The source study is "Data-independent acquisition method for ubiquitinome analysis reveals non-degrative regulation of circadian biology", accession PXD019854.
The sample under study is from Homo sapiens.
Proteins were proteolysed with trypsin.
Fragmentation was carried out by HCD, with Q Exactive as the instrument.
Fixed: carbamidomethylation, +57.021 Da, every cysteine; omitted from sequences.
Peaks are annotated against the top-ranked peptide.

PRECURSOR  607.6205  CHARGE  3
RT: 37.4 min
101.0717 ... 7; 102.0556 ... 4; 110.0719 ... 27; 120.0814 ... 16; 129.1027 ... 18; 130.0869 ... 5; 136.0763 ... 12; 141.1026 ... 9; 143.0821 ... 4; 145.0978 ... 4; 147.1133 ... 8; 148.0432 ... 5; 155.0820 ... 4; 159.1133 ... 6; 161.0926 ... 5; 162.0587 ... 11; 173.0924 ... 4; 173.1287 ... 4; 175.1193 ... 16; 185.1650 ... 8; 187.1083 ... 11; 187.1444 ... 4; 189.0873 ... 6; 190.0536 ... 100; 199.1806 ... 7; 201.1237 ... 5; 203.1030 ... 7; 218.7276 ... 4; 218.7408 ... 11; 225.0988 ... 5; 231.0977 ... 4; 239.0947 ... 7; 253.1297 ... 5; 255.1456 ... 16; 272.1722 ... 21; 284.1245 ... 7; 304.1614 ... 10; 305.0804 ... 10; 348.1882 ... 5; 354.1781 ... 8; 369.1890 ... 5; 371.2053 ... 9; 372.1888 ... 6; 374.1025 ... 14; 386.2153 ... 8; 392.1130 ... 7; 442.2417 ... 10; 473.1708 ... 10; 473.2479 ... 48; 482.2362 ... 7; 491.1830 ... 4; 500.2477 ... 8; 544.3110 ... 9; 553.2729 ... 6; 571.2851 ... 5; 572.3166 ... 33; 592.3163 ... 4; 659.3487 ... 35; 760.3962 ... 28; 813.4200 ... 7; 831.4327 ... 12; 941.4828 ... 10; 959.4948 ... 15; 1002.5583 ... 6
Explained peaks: 175.1193 = y_1 | 272.1722 = y_2 | 386.2153 = y_3 | 473.2479 = y_4 | 572.3166 = y_5 | 659.3487 = y_6 | 760.3962 = y_7 | 831.4327 = y_8 | 959.4948 = y_10 | 190.0536 = b_1 | 305.0804 = b_2 | 392.1130 = b_3 | 491.1830 = b_4 | 255.1456 = y_2-NH3 | 369.1890 = y_3-NH3 | 372.1888 = y_7-NH3++ | 813.4200 = y_8-H2O | 941.4828 = y_10-H2O | 592.3163 = y_11-H2O++ | 374.1025 = b_3-H2O | 473.1708 = b_4-H2O | 162.0587 = a_1 | 143.0821 = AA internal | 145.0978 = AT-CO internal | 155.0820 = AT-H2O internal | 159.1133 = SV-CO internal | 161.0926 = TS-CO internal | 173.0924 = AT internal | 187.1083 = SV internal | 189.0873 = TS internal | 371.2053 = K[+114.0429]GA internal | 442.2417 = K[+114.0429]GAA internal | 500.2477 = EK[+114.0429]GA internal | 102.0556 = immonium E
Matches:
* [+42.0106]-M[+15.9949]DSVEK[+114.0429]GAATSVSNPR, probability 0.99
Modified residues: acetylation on the N-terminus, oxidation on M1 and a diglycine remnant of ubiquitin on K6
Elemental formula: C72H121N23O30S
Calculated mass: 1819.8370 Da
Mass error: +1.4 ppm
Explained intensity: 67%
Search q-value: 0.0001
Source protein: N-acylneuraminate cytidylyltransferase (CMAS, Q8NFW8)
Position in protein: 1-16
Species: Homo sapiens
Precursor neutral mass: 1819.840 Da
Order taken from the database: E5-K6, G7-A8